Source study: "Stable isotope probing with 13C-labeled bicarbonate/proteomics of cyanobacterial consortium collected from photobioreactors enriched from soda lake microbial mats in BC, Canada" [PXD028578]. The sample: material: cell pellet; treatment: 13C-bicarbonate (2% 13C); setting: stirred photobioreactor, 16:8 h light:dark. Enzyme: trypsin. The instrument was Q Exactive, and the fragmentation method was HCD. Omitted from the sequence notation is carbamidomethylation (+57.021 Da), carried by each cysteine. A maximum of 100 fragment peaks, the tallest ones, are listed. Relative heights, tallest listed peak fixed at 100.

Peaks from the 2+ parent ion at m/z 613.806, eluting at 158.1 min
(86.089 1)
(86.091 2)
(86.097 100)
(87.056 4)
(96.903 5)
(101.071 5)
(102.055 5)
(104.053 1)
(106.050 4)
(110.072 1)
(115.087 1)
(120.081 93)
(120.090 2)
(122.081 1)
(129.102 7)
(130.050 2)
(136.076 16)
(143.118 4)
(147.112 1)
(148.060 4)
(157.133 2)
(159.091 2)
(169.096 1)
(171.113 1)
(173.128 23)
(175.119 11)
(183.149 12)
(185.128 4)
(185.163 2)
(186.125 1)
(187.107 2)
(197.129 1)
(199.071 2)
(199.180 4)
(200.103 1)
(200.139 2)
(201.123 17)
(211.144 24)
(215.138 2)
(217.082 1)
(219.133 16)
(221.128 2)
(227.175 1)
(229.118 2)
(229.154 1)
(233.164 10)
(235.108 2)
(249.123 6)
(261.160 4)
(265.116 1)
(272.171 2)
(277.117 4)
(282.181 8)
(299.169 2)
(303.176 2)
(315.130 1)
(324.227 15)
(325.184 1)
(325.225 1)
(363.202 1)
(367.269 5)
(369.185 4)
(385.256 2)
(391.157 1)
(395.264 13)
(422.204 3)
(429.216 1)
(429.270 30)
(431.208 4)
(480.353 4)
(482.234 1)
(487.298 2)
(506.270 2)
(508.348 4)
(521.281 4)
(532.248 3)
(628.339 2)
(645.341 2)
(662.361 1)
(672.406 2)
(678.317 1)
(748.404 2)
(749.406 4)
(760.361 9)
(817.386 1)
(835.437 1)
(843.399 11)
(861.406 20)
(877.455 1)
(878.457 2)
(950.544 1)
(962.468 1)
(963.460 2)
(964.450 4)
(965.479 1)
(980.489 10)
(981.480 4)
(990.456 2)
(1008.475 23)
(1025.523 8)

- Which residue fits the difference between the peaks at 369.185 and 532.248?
  Gap: 163.063 | Match: tyrosine (Y) | Residue mass: 163.063

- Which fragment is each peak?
  y1 (106.050), y2 (219.133), b3 (369.185), b4 (532.248), b5 (645.341), b6 (760.361), b7 (861.406), b7(2+) (431.208), b8 (1008.475), y2-H2O (201.123), b7-H2O (843.399), b7-H2O(2+) (422.204), b8-H2O (990.456), internal-DT-H2O (199.071), internal-DT (217.082), internal-TF-CO (221.128), internal-LD (229.118), internal-FL-CO (233.164), internal-TF (249.123), internal-FL (261.160), imm(L/I) (86.097), imm(F) (120.081), imm(Y) (136.076)

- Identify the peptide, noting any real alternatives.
  RPDYLDTFLS
Assignment confidence: 99%